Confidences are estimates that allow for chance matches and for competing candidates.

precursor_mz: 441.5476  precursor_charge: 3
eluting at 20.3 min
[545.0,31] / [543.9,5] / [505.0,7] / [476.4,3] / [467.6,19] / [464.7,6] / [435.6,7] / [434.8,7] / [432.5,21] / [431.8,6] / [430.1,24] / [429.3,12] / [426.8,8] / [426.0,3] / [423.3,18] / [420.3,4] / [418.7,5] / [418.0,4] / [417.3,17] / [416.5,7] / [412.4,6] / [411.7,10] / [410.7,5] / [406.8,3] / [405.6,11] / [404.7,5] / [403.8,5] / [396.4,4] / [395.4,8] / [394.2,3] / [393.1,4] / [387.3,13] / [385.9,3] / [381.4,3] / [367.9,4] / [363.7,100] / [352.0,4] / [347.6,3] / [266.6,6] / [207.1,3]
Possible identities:
#1 YAHQSGFHVDR[Label:13C(6)] (prob. 95%)
PTMs: a heavy SILAC label on R11
Molecular formula: C52[13C]6H81N19O17
Species: Mus musculus
Observed mass: 1321.621 Da
Order not shown by the fragments: Y1-A2, H3-H8, V9-R11
Ions assigned:
a2	207.1
y9(3+)	363.7
b7-H2O(2+) or y10(3+)	387.3
y3	395.4
y9(2+)	545.0

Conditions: The sample is from Mus musculus. Sample details: strain: TtT/GF; material: cultured cells; silac mix: vehicle (light) and TGFβ (heavy); fraction: fraction 15. The peptides result from digestion with trypsin. Spectra from LTQ Orbitrap. Fragment masses are of low resolution, good to about 0.5 m/z.